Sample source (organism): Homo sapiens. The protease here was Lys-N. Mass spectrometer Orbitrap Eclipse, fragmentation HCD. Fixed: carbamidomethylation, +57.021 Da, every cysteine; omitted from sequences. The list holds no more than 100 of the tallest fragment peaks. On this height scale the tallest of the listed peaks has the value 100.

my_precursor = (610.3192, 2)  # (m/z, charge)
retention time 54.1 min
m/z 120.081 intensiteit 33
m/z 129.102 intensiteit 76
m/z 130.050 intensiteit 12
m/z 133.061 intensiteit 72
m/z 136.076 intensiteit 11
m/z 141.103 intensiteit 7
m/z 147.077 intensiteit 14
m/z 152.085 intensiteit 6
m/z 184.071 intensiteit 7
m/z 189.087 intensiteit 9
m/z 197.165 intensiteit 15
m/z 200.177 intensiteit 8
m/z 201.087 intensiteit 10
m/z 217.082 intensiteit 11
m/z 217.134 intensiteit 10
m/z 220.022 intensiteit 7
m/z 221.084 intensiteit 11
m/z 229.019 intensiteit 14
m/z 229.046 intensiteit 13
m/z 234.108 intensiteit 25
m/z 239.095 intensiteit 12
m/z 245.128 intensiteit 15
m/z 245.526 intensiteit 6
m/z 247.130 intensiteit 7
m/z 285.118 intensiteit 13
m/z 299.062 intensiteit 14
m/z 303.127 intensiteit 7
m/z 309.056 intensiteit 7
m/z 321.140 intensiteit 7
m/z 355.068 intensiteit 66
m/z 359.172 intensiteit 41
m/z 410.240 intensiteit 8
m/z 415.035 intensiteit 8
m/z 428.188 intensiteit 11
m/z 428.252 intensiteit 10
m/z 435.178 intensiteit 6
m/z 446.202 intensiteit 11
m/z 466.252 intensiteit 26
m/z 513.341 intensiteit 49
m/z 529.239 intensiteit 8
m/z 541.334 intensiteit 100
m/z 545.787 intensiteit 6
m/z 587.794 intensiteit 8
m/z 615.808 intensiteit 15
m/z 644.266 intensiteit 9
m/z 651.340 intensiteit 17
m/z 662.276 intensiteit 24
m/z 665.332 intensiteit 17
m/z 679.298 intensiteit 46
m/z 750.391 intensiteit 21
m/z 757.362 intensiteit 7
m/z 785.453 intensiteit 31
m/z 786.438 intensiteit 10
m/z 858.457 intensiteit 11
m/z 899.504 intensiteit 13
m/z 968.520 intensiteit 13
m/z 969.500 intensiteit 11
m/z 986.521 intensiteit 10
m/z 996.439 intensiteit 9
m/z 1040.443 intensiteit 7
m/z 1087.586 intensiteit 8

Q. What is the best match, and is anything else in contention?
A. KVAEIPFNSTN [near certain, 99%]

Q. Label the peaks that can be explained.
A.
mz,ion
120.081,imm. F
133.061,y1
189.087,internal ST
200.177,a2
201.087,internal AE
217.082,y2-NH3
217.134,internal PF-CO
234.108,y2
245.128,internal PF
303.127,y3-H2O
321.140,y3
359.172,internal PFN
410.240,b4-H2O
428.252,b4
435.178,y4
446.202,internal PFNS
513.341,a5
541.334,b5
662.276,y6-NH3
679.298,y6
785.453,b7
899.504,b8
968.520,b9-H2O
969.500,b9-NH3
986.521,b9
1087.586,b10

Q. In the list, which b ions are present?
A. b4, b5, b7, b8, b9 and b10.

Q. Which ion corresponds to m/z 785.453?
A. m/z 785.453 is identified as b7, representing the first 7 residues (KVAEIPF), charge 1+.

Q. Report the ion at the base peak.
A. m/z 541.334 is identified as b5, representing the first 5 residues (KVAEI), charge 1+.

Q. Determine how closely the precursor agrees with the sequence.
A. A theoretical m/z of 610.3195 puts the error at -0.5 ppm.